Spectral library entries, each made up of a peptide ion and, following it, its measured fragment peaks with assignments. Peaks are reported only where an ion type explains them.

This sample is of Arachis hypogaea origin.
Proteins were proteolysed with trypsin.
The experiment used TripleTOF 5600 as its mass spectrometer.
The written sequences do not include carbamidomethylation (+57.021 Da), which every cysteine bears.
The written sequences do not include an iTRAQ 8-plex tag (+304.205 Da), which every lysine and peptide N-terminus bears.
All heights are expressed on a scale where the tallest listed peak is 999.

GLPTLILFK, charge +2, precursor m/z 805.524
• 305.213   48 tag ion
• 362.234   367 b1
• 447.319   206 a2
• 451.317   147 y1
• 475.318   461 b2
• 655.397   44 b4-H2O
• 711.459   58 y3
• 786.500   37 b5
• 899.578   47 b6
• 1012.659   54 b7
• 1135.731   240 y7
• 1610.039   999 precursor
Reliability: high, 99%